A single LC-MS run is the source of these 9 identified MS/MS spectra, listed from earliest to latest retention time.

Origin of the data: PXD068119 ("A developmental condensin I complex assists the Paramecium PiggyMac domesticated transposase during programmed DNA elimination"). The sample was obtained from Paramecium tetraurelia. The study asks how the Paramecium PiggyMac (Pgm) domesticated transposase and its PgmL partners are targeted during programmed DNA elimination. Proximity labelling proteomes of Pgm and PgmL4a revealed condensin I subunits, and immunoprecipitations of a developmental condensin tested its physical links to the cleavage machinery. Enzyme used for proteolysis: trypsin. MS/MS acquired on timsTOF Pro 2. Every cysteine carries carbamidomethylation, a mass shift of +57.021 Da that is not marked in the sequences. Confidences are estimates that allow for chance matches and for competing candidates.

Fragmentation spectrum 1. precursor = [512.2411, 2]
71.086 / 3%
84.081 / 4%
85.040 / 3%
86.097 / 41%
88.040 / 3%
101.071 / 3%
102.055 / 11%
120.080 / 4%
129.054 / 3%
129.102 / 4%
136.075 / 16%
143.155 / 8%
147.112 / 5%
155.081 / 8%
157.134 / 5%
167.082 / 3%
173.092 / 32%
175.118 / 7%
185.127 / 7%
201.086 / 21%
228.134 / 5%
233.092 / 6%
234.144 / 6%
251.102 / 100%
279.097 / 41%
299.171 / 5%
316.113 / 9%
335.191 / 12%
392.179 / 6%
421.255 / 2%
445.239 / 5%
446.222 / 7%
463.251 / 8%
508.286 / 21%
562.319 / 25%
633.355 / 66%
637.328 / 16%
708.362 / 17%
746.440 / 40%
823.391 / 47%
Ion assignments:
* 175.118 = y1 +R
* 421.255 = y3 +FV
* 508.286 = y4 +S
* 637.328 = y5 +E
* 708.362 = y6 +A
* 823.391 = y7 +D
* 201.086 = b2 +AE
* 316.113 = b3 +D
* 173.092 = a2
* 88.040 = Imm-D
* 102.055 = Imm-E
* 120.080 = Imm-F
Sequence: AEDAESFVR
Match probability: 0.99
Probable second peptide in the scan: DYIAVQTSK, charge 2, m/z 512.77; its peaks: y1 147.112, y2 234.144, b2 279.097, y3 335.191, b3 392.179, y4 463.251, y5 562.319, y6 633.355, y7 746.440

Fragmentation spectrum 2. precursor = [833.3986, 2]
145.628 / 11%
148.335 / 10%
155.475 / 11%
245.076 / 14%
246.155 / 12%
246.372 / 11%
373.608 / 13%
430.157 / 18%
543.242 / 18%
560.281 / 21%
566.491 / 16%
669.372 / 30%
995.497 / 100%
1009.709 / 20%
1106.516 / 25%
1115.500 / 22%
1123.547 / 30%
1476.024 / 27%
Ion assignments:
* 669.372 = y6
* 995.497 = y8 +YY
* 1123.547 = y9 +Q
* 430.157 = b4
* 543.242 = b5 +L
* 1106.516 = y9-NH3
* 245.076 = int DE
Sequence: ANDELQYYGTHVQK
Match probability: 0.90

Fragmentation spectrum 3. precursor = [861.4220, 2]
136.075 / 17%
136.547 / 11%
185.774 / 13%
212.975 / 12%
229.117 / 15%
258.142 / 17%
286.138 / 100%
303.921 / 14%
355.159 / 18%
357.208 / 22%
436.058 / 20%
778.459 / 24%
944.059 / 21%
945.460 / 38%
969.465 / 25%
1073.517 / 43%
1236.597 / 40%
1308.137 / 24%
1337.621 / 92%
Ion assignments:
* 945.460 = y8
* 1073.517 = y9 +Q
* 1337.621 = y11 +TY
* 229.117 = b2 +ID
* 286.138 = b3 +G
* 258.142 = a3
* 136.075 = Imm-Y
Sequence: IDGVTYQNNAEEIQK
Match probability: 0.90

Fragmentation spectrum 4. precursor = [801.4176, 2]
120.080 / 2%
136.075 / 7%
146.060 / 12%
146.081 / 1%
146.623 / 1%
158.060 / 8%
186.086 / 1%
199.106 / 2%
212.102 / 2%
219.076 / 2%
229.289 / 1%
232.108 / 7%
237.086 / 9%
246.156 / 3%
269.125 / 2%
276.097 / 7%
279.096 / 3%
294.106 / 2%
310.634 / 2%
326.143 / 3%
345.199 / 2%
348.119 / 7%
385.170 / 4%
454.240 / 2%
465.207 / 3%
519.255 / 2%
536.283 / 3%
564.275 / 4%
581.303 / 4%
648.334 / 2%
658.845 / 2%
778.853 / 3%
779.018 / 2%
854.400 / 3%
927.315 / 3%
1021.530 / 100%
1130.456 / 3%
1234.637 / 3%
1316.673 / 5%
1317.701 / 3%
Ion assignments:
* 246.156 = y2 +AR
* 648.334 = y6
* 1021.530 = y9 +PYI
* 1234.637 = y11 +NV
* 581.303 = b6
* 465.207 = b5-NH3
* 564.275 = b6-NH3
* 212.102 = int PN
* 269.125 = int GPN
* 326.143 = int PNN
* 136.075 = Imm-Y
Sequence: VGPNNVPYIVTSDAR
Match probability: 0.90

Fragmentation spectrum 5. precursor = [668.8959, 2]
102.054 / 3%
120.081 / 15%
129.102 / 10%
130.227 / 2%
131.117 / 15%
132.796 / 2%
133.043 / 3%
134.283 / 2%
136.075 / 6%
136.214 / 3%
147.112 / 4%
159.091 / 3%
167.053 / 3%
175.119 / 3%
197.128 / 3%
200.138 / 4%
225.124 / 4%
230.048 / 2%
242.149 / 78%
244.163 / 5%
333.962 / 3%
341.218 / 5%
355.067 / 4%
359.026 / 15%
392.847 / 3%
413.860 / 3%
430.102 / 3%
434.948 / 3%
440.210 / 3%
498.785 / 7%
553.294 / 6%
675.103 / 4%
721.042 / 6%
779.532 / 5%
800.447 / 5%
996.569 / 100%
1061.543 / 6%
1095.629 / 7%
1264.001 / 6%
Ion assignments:
* 147.112 = y1 +K
* 244.163 = y2 +P
* 800.447 = y7
* 996.569 = y9 +PV
* 498.785 = y9^2
* 1095.629 = y10 +V
* 242.149 = b2 +LQ
* 341.218 = b3 +V
* 129.102 = y1-H2O
* 225.124 = b2-NH3
* 197.128 = int VP
* 440.210 = int PVDQ
* 553.294 = int PVDQI
Sequence: LQVPVDQIISPK
Match probability: 0.90

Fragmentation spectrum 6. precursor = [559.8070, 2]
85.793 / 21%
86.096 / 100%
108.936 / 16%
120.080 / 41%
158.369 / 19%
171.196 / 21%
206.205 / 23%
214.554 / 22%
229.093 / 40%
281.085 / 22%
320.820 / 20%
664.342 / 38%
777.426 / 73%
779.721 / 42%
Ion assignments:
* 664.342 = y5
* 777.426 = y6 +L
* 229.093 = b2 +NN
* 86.096 = Imm-L/I
Sequence: NNLLCLMLK
Match probability: 0.90

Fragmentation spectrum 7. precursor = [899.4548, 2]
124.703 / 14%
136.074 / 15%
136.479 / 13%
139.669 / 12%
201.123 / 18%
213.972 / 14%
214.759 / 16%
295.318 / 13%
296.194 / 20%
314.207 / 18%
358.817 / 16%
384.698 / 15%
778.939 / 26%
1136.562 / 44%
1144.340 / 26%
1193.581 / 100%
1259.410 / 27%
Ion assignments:
* 1136.562 = y10
* 1193.581 = y11 +G
* 201.123 = b2 +LS
* 314.207 = b3 +L
* 296.194 = b3-H2O
* 136.074 = Imm-Y
Sequence: LSLYQGPTDLSYLGDR
Match probability: 0.90

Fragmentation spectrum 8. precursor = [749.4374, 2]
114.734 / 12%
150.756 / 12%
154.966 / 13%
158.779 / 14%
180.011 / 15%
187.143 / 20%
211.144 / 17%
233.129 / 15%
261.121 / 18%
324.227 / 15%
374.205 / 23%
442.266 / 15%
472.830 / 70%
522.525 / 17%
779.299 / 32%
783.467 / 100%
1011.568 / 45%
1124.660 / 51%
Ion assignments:
* 783.467 = y7
* 1011.568 = y9 +ID
* 1124.660 = y10 +I
* 261.121 = b2 +YP
* 374.205 = b3 +L
* 233.129 = a2
* 211.144 = int PL
* 324.227 = int PLI
Sequence: YPLIIDPQLQGIK
Match probability: 0.90

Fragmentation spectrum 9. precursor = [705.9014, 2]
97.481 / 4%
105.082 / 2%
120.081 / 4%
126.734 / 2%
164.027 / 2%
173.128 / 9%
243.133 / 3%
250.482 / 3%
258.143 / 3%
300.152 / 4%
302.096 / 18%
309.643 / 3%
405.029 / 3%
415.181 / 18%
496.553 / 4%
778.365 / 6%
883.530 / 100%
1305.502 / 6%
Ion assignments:
* 883.530 = y8
* 302.096 = b3 +DGE
* 415.181 = b4 +L
* 243.133 = int EL
* 258.143 = int GTV
Sequence: DGELLPLGTVQIR
Match probability: 0.90